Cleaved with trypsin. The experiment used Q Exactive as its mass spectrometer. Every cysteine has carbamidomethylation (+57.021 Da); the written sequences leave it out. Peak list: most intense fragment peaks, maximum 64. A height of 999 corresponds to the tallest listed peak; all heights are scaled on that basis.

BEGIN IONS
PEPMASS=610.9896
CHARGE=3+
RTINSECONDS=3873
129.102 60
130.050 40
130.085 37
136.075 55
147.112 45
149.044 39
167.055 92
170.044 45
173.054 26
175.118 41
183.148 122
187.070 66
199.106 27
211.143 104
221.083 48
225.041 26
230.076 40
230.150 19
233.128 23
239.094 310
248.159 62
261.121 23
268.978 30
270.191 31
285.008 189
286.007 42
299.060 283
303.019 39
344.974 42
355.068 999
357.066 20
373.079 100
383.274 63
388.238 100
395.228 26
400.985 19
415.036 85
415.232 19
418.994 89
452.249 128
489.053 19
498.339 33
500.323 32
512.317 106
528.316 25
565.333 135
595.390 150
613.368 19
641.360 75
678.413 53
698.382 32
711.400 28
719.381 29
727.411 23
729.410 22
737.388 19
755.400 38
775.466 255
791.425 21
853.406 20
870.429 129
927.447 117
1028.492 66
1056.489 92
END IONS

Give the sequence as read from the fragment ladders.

The precursor appears at m/z 610.9896 with charge 3+; its neutral mass is 1829.947 Da.

Beginning at water plus a proton (19.018), read the y ions from the C-terminus:
y1 147.112: +128.094 = K
y2 248.159: +101.047 = T
y3 395.228: +147.069 = F
y4 452.249: +57.021 = G
y5 565.333: +113.084 = L/I
y6 678.413: +113.080 = L/I
y7 775.466: +97.053 = P
Step from the last y ion to MH+: 1055.49 = a gap of unknown composition

Series: b; read from: N-terminus; start: a proton (1.007):
b2 270.191: +269.184 = a gap that may be L/I + R (this step gives no order)
b3 383.274: +113.083 = L/I
b4 512.317: +129.043 = E
b5 641.360: +129.043 = E
b6 698.382: +57.022 = G
b7 755.400: +57.018 = G
b8 870.429: +115.029 = D
b9 927.447: +57.018 = G
b10 1056.489: +129.042 = E

Combined: {269.184}LEEGGDGEPLLGFTK. These steps give only the mass of each gap. L stands for leucine or isoleucine, which have the same mass.

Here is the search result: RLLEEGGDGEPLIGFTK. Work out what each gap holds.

RL accounts for the 269.184 gap (calc. 269.185).
Its calculated mass is 1829.952 Da, and the precursor gives 1829.947.

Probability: 0.99
Peak annotations:
y(1)-H2O: 129.102
y(1)-NH3: 130.085
y(1): 147.112
internal GGD: 230.076
y(2)-H2O: 230.150
y(2): 248.159
b(2): 270.191
b(3): 383.274
y(7)++: 388.238
y(3): 395.228
y(4): 452.249
b(4): 512.317
internal PLIGF: 528.316
y(5): 565.333
a(5): 613.368
b(5): 641.360
y(6): 678.413
b(6): 698.382
a(7): 727.411
b(7)-H2O: 737.388
b(7): 755.400
y(7): 775.466
b(8)-NH3: 853.406
b(8): 870.429
b(9): 927.447
a(10): 1028.492
b(10): 1056.489